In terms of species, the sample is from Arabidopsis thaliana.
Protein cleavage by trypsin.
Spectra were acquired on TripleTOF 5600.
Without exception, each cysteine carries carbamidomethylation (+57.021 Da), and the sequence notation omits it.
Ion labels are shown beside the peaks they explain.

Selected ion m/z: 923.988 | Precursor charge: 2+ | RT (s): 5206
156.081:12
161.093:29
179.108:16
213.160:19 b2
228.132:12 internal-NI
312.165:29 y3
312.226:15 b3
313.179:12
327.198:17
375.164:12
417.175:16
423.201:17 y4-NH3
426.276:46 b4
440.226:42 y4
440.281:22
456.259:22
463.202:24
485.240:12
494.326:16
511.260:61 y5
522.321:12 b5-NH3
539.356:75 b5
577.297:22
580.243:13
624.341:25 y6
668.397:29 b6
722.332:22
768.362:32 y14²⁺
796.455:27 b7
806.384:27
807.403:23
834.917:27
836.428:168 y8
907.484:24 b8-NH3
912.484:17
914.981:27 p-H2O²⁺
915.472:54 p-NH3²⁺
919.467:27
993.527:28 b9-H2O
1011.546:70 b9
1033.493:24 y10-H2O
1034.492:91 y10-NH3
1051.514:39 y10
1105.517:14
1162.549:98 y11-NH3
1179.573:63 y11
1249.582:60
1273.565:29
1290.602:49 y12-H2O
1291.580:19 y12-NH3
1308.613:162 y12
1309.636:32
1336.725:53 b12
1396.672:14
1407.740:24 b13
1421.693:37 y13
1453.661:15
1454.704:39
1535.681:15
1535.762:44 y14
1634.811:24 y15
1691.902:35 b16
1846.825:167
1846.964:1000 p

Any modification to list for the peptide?
No modifications to list.

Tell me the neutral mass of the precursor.
1845.961 Da, the result of (m/z minus 1.00728) times 2.

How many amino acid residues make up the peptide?
The peptide has 17 residues.

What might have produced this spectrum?
VLVNIEQQSPDIAQGVH
Probability correct: 99%
Could also be: none in contention